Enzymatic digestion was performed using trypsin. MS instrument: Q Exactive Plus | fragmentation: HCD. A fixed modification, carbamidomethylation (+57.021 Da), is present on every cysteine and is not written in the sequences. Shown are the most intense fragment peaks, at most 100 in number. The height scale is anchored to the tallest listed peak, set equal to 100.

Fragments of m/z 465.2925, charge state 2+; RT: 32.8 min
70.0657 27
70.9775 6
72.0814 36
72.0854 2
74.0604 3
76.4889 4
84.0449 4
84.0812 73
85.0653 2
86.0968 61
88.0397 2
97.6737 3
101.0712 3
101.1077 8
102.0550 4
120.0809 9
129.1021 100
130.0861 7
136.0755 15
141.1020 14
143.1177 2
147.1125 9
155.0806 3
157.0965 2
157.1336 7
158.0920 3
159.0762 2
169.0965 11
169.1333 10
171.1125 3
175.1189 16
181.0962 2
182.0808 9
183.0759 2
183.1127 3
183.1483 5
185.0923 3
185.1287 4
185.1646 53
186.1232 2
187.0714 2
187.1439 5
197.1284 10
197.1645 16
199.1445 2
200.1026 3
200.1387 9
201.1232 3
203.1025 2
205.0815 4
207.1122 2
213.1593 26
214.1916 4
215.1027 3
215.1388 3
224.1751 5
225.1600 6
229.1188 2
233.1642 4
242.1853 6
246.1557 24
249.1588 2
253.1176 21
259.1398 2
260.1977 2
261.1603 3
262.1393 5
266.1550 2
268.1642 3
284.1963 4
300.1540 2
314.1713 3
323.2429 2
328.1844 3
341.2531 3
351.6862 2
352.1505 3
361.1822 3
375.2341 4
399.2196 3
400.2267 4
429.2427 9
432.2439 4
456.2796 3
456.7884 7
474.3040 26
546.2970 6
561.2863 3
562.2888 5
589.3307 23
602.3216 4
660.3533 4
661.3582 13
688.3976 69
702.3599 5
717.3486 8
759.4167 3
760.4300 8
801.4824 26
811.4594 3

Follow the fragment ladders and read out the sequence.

A neutral mass of 928.570 Da follows from the precursor at m/z 465.2925 with charge 2+.

Starting from water plus a proton (19.018), the y series reads from the C-terminus:
y1 175.1189: +156.1011 = R
y3 375.2341: +200.1152 = a mass that would fit L/I + S, or T + V
y4 474.3040: +99.0699 = V
y5 589.3307: +115.0267 = D
y6 688.3976: +99.0669 = V
y7 801.4824: +113.0848 = L/I
Between the last y ion and the whole peptide (MH+): 128.10 = K

From a start of one proton (1.007), the b ions read from the N-terminal end:
b2 242.1853: +241.1780 = a mass that would fit K + L/I
b3 341.2531: +99.0678 = V
b4 456.2796: +115.0265 = D

The steps fix KLVDV{200.1152}R, where a mass stands for residues that they leave open. Any L could be I.

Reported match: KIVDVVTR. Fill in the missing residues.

The gap of 200.1152 is VT, calculated 200.116.
Calculated mass 928.571 Da; observed 928.570 Da.

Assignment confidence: secure
Peak labels:
175.12: y1
375.23: y3
474.30: y4
589.33: y5
688.40: y6
801.48: y7
242.19: b2
341.25: b3
456.28: b4
158.09: y1-NH3
259.14: y2-NH3
224.18: b2-H2O
225.16: b2-NH3
323.24: b3-H2O
101.11: a1
214.19: a2
314.17: internal-VDV
328.18: internal-IVD
72.08: imm(V)
74.06: imm(T)
84.08: imm(K-NH3)
86.10: imm(L/I)
88.04: imm(D)